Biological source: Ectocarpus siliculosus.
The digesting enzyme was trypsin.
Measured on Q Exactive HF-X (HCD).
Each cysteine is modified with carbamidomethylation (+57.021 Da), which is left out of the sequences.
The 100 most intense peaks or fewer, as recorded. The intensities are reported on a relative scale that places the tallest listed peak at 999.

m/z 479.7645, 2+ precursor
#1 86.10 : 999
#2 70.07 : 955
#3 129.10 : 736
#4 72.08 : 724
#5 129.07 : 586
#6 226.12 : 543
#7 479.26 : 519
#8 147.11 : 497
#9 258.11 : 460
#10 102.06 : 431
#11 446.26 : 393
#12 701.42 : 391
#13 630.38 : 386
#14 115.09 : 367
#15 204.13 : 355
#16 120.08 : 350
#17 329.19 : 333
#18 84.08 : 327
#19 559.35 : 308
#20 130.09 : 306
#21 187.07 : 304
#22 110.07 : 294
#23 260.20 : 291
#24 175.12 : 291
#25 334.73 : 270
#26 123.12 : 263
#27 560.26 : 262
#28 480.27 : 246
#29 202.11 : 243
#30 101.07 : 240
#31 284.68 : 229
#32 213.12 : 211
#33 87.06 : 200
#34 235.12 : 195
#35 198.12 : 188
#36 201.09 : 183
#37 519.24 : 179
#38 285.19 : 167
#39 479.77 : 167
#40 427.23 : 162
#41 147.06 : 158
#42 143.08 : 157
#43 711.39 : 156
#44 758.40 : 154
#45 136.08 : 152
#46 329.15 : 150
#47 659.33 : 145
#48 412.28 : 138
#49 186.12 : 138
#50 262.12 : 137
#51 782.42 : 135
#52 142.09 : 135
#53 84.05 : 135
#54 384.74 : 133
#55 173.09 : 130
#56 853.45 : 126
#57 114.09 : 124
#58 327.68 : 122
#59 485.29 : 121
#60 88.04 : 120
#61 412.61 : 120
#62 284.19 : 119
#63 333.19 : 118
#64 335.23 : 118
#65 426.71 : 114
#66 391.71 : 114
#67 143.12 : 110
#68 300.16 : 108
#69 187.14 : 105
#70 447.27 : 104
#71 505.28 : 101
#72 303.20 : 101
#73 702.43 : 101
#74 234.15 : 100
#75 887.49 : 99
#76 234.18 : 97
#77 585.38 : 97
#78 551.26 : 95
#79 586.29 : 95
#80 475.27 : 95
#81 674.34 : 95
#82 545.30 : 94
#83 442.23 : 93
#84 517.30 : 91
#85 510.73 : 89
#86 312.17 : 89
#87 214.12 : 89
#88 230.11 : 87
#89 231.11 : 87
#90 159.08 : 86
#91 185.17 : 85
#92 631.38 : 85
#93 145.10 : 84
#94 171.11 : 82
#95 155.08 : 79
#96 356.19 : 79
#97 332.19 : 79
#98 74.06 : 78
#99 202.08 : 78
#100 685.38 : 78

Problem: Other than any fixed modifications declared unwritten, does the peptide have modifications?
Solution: No, nothing to report.

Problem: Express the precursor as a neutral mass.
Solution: 957.514 Da = 2 × (m/z − 1.00728).

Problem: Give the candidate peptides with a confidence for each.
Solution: AGEAALGELK (99%)

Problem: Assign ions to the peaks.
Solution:
ion	m/z
y1	147.11
y2	260.20
y4	446.26
y5	559.35
y6	630.38
y7	701.42
y9	887.49
b2	129.07
b3	258.11
b4	329.15
y1-H2O	129.10
y1-NH3	130.09
a2	101.07
a3	230.11
internal-LGE	300.16
Imm-E-H2O	84.05
Imm-K-NH3	84.08
Imm-L/I	86.10
Imm-E	102.06
y4+i	447.27
y7+i	702.43

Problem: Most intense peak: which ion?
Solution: The signal at m/z 86.10 is annotated Imm-L/I: the immonium ion of leucine or isoleucine.

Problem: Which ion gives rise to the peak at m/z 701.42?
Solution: The identity of the m/z 701.42 peak is y7: the last 7 residues (AALGELK), charge 1+.

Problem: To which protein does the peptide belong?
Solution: Uncharacterized protein (Esi_0283_0013, D8LK88), residues 372 to 381.